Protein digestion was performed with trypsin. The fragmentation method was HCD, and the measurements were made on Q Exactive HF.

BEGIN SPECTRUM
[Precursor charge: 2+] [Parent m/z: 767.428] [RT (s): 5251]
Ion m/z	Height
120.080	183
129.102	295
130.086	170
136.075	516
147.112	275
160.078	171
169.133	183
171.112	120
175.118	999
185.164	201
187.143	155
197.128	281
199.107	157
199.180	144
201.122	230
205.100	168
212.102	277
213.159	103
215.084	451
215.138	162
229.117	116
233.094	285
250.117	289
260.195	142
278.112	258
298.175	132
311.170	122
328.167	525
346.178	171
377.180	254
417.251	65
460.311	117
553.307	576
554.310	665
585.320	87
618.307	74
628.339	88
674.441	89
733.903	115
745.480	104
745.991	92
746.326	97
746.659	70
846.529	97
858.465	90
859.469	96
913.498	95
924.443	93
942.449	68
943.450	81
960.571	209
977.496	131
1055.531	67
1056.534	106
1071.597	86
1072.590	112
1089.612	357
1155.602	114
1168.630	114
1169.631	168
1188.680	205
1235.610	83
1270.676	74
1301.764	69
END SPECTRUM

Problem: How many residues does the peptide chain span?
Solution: A total of 14 residues.

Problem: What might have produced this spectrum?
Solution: {"MTLVENTATLTVLK": "99%"}

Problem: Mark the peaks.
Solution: 129.10 (y1-H2O); 130.09 (y1-NH3); 147.11 (y1); 205.10 (a2); 215.08 (b2-H2O); 233.09 (b2); 260.20 (y2); 328.17 (b3-H2O); 346.18 (b3); 460.31 (y4); 674.44 (y6); 745.48 (y7); 846.53 (y8); 943.45 (b9-H2O); 960.57 (y9); 1056.53 (b10-H2O); 1071.60 (y10-H2O); 1072.59 (y10-NH3); 1089.61 (y10); 1188.68 (y11); 1301.76 (y12)

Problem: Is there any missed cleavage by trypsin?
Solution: There are none.

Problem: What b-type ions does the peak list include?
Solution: b2 and b3.

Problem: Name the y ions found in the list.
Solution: y1, y2, y4, y6, y7, y8, y9, y10, y11 and y12.